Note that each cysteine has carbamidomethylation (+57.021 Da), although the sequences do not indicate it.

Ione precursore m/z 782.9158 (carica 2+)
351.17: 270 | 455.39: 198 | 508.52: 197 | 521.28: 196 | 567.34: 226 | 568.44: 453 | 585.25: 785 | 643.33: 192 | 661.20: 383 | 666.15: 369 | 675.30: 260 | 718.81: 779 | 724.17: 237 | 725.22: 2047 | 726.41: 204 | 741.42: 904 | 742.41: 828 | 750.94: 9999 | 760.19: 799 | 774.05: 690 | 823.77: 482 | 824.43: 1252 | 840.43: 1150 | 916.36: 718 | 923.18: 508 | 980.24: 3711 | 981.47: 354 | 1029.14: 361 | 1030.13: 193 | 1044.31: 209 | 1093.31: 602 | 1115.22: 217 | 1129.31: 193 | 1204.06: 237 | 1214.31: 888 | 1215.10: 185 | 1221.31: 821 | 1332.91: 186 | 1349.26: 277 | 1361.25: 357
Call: SKQQIGVVGM(+15.99)AVM(+15.99)GK - firm, 99%
Bonds covered: 10 of 14
Measured neutral mass: 1563.817 Da
Order not fixed by the main ion series: S1-K2, G9-M10, M13-K15
Labelled peaks:
351.17: 270 [y3] | 455.39: 198 [unknown] | 508.52: 197 [unknown] | 521.28: 196 [unknown] | 567.34: 226 [unknown] | 568.44: 453 [unknown] | 585.25: 785 [b5] | 643.33: 192 [unknown] | 661.20: 383 [unknown] | 666.15: 369 [unknown] | 675.30: 260 [y13^2] | 718.81: 779 [unknown] | 724.17: 237 [b7-17] | 725.22: 2047 [y7] | 726.41: 204 [y7 iso1] | 741.42: 904 [b7] | 742.41: 828 [unknown] | 750.94: 9999 [unknown] | 760.19: 799 [unknown] | 774.05: 690 [unknown] | 823.77: 482 [unknown] | 824.43: 1252 [y8] | 840.43: 1150 [b8] | 916.36: 718 [unknown] | 923.18: 508 [y9] | 980.24: 3711 [y10] | 981.47: 354 [unknown] | 1029.14: 361 [unknown] | 1030.13: 193 [unknown] | 1044.31: 209 [b10] | 1093.31: 602 [y11] | 1115.22: 217 [b11] | 1129.31: 193 [unknown] | 1204.06: 237 [unknown] | 1214.31: 888 [b12] | 1215.10: 185 [unknown] | 1221.31: 821 [y12] | 1332.91: 186 [unknown] | 1349.26: 277 [y13] | 1361.25: 357 [unknown]

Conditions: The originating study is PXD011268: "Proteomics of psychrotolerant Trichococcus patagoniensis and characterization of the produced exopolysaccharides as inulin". Sample origin: Trichococcus patagoniensis. Experimental condition: strain: DSM 18806T; material: cells; treatment: growth at 30 °C; extract: French press lysate, in-gel tryptic digest; fraction: gel slice b. The digest was prepared with trypsin. For these measurements the instrument was LTQ Orbitrap and fragmentation was done by CID. Low-resolution MS/MS; allow 0.5 m/z on fragment masses.